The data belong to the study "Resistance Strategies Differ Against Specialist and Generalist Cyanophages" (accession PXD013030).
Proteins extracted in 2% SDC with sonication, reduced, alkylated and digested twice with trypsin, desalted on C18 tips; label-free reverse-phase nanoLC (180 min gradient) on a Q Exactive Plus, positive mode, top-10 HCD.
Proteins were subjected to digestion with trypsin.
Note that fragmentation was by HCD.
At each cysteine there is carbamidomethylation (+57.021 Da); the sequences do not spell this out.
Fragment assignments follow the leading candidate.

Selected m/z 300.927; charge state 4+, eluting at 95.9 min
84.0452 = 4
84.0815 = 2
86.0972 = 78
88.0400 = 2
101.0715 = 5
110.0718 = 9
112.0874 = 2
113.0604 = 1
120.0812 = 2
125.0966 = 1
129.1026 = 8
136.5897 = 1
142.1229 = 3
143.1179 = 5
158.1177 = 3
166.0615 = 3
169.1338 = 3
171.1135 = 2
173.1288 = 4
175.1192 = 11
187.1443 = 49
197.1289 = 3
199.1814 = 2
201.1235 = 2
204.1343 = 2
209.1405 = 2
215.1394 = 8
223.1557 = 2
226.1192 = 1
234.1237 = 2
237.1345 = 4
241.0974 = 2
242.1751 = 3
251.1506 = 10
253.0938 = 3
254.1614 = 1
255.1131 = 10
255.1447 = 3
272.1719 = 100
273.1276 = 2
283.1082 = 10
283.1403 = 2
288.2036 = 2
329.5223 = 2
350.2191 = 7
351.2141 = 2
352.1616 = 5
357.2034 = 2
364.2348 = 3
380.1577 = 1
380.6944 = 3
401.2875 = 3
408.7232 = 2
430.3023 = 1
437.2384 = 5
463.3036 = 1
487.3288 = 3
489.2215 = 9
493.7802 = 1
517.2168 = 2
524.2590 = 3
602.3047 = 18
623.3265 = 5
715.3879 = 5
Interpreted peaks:
- 175.1192: y1+
- 272.1719: y2+
- 136.5897: y2++
- 524.2590: y4+
- 623.3265: y5+
- 380.6944: y6++
- 437.2384: y7++
- 493.7802: y8++
- 329.5223: y8+++
- 215.1394: b2+
- 254.1614: y2-H2O+
- 255.1447: y2-NH3+
- 197.1289: b2-H2O+
- 187.1443: a2+
- 209.1405: internal HV-CO
- 223.1557: internal LH-CO
- 237.1345: internal HV
- 251.1506: internal LH
- 253.0938: internal HD
- 350.2191: internal LHV
- 352.1616: internal VHD
- 364.2348: internal LLH
- 463.3036: internal LLHV
- 489.2215: internal HVHD
- 86.0972: immonium L/I
- 88.0400: immonium D
- 110.0718: immonium H
- 112.0874: immonium R-NH3
Matches:
* ITLLHVHDPR: 0.99
PTMs: none; Elemental formula: C54H89N17O14; Monoisotopic mass: 1199.6775 Da; Explained intensity: 72%; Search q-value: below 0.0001; Measured neutral mass: 1199.679 Da